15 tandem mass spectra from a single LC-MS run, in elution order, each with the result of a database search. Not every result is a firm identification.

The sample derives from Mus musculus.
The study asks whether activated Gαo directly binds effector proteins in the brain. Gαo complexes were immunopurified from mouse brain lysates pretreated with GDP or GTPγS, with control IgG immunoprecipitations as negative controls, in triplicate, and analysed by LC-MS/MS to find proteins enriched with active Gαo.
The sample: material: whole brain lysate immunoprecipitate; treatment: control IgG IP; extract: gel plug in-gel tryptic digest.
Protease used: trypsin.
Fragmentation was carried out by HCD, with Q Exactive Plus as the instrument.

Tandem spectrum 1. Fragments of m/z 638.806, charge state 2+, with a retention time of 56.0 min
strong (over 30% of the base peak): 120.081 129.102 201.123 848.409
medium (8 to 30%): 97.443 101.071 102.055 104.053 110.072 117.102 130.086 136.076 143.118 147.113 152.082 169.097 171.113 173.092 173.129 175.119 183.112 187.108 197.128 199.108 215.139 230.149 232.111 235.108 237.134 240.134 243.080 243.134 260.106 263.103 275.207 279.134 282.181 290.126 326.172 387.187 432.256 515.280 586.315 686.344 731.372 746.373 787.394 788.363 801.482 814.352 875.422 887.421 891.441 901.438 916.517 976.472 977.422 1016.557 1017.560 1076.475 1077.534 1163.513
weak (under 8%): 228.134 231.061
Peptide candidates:
1. ISVYYNESSSK [0.90]
Molecular formula: C56H85N13O21
Peak labels:
immonium E 102.055
y1-H2O 129.102
y1-NH3 130.086
immonium Y 136.076
y1 147.113
a2 173.129
b2-H2O 183.112
b2 201.123
b3-H2O 282.181
y7 814.352
y8 977.422
y9 1076.475
y10 1163.513

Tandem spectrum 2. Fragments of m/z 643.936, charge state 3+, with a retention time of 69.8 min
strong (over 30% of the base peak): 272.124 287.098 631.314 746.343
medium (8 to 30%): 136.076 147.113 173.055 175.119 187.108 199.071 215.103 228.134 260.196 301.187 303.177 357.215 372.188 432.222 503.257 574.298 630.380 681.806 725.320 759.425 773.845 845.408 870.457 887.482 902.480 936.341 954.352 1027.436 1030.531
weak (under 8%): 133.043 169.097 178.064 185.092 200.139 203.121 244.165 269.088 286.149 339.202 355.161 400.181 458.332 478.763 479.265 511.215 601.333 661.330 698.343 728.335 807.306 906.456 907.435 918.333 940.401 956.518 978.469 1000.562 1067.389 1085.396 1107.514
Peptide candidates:
1. MAGTM(ox)ETSEMVN(deam)GAAEQR [0.50]
2. M(ox)AGTMETSEMVN(deam)GAAEQR [0.45]
Too few site-determining ions to place the modification firmly.
Peak labels (top candidate):
N(deam)G internal 173.055
y1 175.119
VN(deam)-CO internal 187.108
VN(deam) internal 215.103
VN(deam)G internal 272.124
y2-NH3 286.149
y2 303.177
AAEQ internal 400.181
y3 432.222
y4 503.257
y5 574.298
y6 631.314
y7-H2O 728.335
y7 746.343
b8-H2O 807.306
y8 845.408
b9-H2O 936.341
b9 954.352
b10-H2O 1067.389
b10 1085.396

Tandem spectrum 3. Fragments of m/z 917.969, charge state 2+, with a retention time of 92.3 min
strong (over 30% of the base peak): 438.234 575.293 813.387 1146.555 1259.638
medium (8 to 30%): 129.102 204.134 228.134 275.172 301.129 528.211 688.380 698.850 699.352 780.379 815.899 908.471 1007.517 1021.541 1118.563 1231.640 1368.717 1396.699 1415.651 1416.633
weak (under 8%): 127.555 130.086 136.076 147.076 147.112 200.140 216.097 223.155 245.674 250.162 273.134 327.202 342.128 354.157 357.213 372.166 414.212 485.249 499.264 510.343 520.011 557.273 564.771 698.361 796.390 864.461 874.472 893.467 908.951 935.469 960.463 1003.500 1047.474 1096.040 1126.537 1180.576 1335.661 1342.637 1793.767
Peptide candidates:
1. NLRDQADFSVLHYAGK via the M+1 peak [0.99]
Molecular formula: C81H124N24O25
Peak labels:
y1-H2O 129.102
y1-NH3 130.086
immonium Y 136.076
y1 147.112
a2 200.140
y2 204.134
b2 228.134
HY-CO internal 273.134
y3 275.172
HY internal 301.129
HYA internal 372.166
LHY internal 414.212
y4 438.234
LHYA internal 485.249
b4 499.264
b10-H2O++ 564.771
y5 575.293
y6 688.380
b6 698.361
b12++ 698.850
b12++ isotope 699.352
b13++ 780.379
b7 813.387
b14++ 815.899
y8 874.472
parent-H2O++ 908.471
parent-NH3++ 908.951
b8 960.463
y9 1021.541
b9 1047.474
y10-H2O 1118.563
b10 1146.555
a11 1231.640
b11 1259.638
y12 1335.661
b12 1396.699

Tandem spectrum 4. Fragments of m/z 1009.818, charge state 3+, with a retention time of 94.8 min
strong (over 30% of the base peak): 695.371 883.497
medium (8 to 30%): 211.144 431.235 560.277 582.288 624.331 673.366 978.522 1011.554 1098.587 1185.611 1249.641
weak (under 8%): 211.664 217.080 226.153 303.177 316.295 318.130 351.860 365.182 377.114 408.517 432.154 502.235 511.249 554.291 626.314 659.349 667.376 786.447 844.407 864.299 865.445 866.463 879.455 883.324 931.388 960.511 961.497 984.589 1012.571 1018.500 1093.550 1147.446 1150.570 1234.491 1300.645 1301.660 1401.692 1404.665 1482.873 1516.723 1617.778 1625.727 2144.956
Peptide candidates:
1. LPPSTQAPSVN(deam)GVC(cam)TDTDSSQPLLEQQR via the M+1 peak [0.90]
Molecular formula: C125H204N36O49S
Peak labels:
b2 211.144
TD internal 217.080
y2 303.177
TDT internal 318.130
C(cam)TD internal 377.114
y3 431.235
N(deam)GVC(cam) internal 432.154
PPSTQ internal 511.249
y4 560.277
PPSTQA internal 582.288
b6 624.331
a7 667.376
y5 673.366
b7 695.371
y6 786.447
y7-NH3 866.463
b9 879.455
y7 883.497
b10-H2O 960.511
b10-NH3 961.497
b10 978.522
y8 1011.554
b11 1093.550
y9 1098.587
b12 1150.570
y10 1185.611
b13 1249.641
y11 1300.645
y12 1401.692
y13 1516.723
y14 1617.778

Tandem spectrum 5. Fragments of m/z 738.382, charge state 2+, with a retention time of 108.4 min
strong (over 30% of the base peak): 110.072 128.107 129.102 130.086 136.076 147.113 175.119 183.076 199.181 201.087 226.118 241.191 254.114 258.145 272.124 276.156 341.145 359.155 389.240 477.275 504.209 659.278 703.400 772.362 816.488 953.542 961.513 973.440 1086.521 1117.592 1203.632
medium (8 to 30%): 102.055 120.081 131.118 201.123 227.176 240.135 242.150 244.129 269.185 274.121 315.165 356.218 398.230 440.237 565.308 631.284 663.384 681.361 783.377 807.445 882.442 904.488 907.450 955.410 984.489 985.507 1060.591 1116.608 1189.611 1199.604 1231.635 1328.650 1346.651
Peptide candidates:
1. KDNPIEDELVFR via the M+1 peak [0.99]
Molecular formula: C65H103N17O22
Peak labels:
immonium E 102.055
immonium F 120.081
y1 175.119
b2-H2O 226.118
b2 244.129
b3-NH3 341.145
y5 663.384
y7 907.450
y9 1117.592
y10 1231.635
y11-H2O 1328.650
y11 1346.651

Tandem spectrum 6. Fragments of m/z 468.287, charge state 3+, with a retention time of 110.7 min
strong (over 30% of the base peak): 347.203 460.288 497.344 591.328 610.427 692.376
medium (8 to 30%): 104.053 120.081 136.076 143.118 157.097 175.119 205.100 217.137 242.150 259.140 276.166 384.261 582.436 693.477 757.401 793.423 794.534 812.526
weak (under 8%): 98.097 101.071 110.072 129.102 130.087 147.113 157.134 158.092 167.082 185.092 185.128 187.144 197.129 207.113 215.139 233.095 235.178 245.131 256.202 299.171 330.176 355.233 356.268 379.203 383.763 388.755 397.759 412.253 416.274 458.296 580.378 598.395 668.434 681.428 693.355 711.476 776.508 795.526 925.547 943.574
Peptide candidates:
1. LK(me)GAILTTMLATR [0.85]
Molecular formula: C62H115N17O17S
Peak labels:
immonium M 104.053
AI-CO internal 157.134
y1-NH3 158.092
y1 175.119
AI internal 185.128
LT-CO internal 187.144
LT-H2O internal 197.129
TM-CO internal 205.100
LT internal 215.139
ML-CO internal 217.137
TM internal 233.095
GAI internal 242.150
ML internal 245.131
b2 256.202
y2-NH3 259.140
y2 276.166
y3-NH3 330.176
y3 347.203
GAIL internal 355.233
a4 356.268
b4 384.261
b8-H2O++ 397.759
y4 460.288
b5 497.344
a6 582.436
y5 591.328
b6 610.427
y6 692.376
b7 711.476
y7 793.423
b8 812.526
b9-H2O 925.547

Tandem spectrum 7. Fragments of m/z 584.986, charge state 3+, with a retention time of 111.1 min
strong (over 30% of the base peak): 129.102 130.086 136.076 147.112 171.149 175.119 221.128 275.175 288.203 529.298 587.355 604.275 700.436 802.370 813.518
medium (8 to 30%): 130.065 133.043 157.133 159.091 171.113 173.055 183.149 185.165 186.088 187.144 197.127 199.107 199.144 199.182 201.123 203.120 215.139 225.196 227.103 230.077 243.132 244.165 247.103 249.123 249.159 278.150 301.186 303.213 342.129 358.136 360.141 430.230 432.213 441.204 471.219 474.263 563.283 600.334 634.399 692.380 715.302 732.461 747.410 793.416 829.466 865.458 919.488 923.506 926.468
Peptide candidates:
1. KIILTYFAPTPEAC(cam)K via the M+1 peak [0.55]
Peak labels:
y1-H2O 129.102
y1-NH3 130.086
immonium C(cam) 133.043
immonium Y 136.076
y1 147.112
y5 604.275
b6 732.461
y7 802.370

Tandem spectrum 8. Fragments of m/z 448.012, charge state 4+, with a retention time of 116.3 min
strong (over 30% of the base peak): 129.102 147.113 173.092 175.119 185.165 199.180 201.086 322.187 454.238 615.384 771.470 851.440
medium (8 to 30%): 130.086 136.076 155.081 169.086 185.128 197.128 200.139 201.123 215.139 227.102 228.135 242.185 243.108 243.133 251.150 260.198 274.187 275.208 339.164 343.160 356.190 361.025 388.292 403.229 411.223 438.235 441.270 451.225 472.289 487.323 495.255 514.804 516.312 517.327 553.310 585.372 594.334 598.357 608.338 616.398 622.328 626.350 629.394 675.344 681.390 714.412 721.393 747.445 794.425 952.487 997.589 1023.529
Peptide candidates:
1. AELINIHHLMVELKK via the M+1 peak [0.99]
Molecular formula: C81H138N22O21S
Peak labels:
y1-H2O 129.102
y1-NH3 130.086
y1 147.113
a2 173.092
b2 201.086
y2 275.208
y3 388.292
y5 616.398
y11++ 681.390
y6 747.445
y8 997.589

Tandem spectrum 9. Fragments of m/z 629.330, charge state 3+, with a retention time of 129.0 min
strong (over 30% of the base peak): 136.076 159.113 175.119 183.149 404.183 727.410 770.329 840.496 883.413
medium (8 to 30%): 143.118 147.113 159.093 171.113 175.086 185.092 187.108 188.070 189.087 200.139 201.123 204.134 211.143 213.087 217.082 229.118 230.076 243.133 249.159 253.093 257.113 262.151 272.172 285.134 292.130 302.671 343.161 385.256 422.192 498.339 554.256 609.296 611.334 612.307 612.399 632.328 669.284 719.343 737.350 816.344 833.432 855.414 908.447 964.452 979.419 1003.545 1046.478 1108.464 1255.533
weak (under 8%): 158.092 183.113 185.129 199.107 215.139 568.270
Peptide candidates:
1. DHTTLSDIYLNN(deam)IIPR [0.60]
2. DHTTLSDIYLN(deam)NIIPR [0.30]
Too few site-determining ions to place the modification firmly.
Peak labels (top candidate):
immonium Y 136.076
y1-NH3 158.092
y1 175.119
b2 253.093
y2 272.172
LNN(deam) internal 343.161
y3 385.256
y4 498.339
b5 568.270
y6 727.410
b7 770.329
y7 840.496
a8 855.414
b8 883.413
y8 1003.545
b9 1046.478

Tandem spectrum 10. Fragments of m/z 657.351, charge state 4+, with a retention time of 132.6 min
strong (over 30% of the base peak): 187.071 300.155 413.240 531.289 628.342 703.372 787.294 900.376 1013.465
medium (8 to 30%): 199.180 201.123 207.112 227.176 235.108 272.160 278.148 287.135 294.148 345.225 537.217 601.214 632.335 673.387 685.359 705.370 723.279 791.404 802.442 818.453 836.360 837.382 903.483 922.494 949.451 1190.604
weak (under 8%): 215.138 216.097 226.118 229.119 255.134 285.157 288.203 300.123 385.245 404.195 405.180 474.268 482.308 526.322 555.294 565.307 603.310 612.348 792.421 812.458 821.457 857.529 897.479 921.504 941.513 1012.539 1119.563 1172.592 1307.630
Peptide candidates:
1. SIHNLGTILTTNAVASETVATGEGLR via the M+1 peak [0.85]
Molecular formula: C111H189N33O40
Peak labels:
b2 201.123
LGT internal 272.160
NLG internal 285.157
TNA internal 287.135
y2 288.203
EGL internal 300.155
y3 345.225
LGTI internal 385.245
y4 474.268
y5 531.289
b5 565.307
y6 632.335
y7-H2O 685.359
y7 703.372
b7-H2O 705.370
y8 802.442
b8-H2O 818.453
y9 903.483
y11 1119.563
y12-H2O 1172.592
y12 1190.604

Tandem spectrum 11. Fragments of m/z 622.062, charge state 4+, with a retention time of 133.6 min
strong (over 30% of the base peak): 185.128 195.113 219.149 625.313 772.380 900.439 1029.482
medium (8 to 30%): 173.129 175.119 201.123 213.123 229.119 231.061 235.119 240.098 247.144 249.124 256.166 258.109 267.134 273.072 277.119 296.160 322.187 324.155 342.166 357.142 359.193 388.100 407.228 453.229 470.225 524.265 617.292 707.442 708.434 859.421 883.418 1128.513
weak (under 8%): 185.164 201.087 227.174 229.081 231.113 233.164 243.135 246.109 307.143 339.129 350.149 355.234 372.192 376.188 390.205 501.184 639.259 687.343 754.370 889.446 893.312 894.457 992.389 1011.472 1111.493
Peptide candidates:
1. FVEFLAPHDVSVFHSYTTPYK via the M+1 peak [0.70]
Peak labels:
a2 219.149
b2 247.144
y5-H2O++ 296.160
PHD internal 350.149
b3 376.188
y3-NH3 390.205
y3 407.228
y6-H2O 754.370
y6 772.380
y7 859.421
y15++ 889.446

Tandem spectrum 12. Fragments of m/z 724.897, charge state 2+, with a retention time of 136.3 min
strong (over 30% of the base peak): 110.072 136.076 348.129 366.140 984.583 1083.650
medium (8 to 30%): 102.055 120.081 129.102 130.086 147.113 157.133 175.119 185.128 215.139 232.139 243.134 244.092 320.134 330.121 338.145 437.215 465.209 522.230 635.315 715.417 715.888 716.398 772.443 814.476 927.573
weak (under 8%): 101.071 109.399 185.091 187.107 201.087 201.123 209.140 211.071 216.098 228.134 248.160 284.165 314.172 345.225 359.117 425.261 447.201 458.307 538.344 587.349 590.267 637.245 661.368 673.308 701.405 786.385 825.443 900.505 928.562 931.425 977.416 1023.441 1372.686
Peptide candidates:
1. (ac)-EGHVGLVQELLGR [0.85]
Molecular formula: C63H105N19O20
Peak labels:
immonium Q 101.071
immonium E 102.055
immonium H 110.072
y1 175.119
a2 201.087
b2-H2O 211.071
EL-CO internal 215.139
VQ internal 228.134
y2 232.139
EL internal 243.134
a3 338.145
y3 345.225
b3-H2O 348.129
b3 366.140
a4 437.215
b4-H2O 447.201
y4 458.307
b4 465.209
b5 522.230
y5 587.349
b6 635.315
y6 715.417
parent-H2O++ 715.888
y7 814.476
y9 984.583
y10 1083.650

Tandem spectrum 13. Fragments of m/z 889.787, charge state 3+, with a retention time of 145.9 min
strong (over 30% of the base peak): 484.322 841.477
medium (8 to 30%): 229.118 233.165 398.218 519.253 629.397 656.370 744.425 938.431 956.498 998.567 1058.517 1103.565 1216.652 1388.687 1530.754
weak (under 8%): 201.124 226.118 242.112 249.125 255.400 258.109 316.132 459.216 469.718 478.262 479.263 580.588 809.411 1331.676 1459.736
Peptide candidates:
1. FIHMSQGHVVAAGDLFDPDIEVLR via the M+1 peak [0.99]
Molecular formula: C120H184N32O35S
Peak labels:
DL-CO internal 201.124
DL internal 229.118
a2 233.165
b3 398.218
b8++ 469.718
b9++ 519.253
y5 629.397
y6 744.425
y7 841.477
b8 938.431
y8 956.498
y9 1103.565
y10 1216.652
y11 1331.676
y12 1388.687
y13 1459.736
y14 1530.754

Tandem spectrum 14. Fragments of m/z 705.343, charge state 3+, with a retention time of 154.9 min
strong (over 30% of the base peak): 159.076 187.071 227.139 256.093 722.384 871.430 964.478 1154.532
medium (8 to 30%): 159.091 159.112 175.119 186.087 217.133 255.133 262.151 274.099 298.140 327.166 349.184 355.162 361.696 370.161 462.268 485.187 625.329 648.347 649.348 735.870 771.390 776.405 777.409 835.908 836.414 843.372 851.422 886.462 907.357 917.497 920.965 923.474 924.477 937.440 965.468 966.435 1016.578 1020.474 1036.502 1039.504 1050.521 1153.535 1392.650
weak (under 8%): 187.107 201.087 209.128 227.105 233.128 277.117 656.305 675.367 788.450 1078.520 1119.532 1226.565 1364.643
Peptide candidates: no reliable match

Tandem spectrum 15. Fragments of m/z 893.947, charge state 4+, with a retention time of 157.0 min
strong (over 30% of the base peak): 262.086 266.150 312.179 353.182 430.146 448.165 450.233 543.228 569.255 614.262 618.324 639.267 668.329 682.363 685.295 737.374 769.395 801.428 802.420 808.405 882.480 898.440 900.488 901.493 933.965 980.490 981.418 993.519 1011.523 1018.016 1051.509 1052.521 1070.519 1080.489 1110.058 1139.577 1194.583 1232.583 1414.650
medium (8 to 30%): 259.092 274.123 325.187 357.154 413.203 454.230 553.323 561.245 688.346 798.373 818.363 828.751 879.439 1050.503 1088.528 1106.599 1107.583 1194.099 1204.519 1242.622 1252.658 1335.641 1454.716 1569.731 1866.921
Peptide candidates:
1. TAPLNEDVFTPPAPSPAPSLDSDIQELSEQIHR via the M+1 peak [0.90]
Molecular formula: C156H243N41O55
Peak labels:
PPA internal 266.150
y2 312.179
PLN internal 325.187
PAPS internal 353.182
PSLD internal 413.203
PPAPS internal 450.233
PLNE internal 454.230
y4 553.323
PLNED internal 569.255
y10-NH3++ 618.324
PLNEDV internal 668.329
y5 682.363
y6 769.395
y23+++ 828.751
y7 882.480
y16++ 933.965
y8-H2O 993.519
y8 1011.523
y18++ 1018.016
y19-H2O++ 1052.521
b10-H2O 1070.519
b10 1088.528
y20++ 1110.058
y9 1139.577
y22++ 1194.099
y23++ 1242.622
y10 1252.658
y12 1454.716
y16 1866.921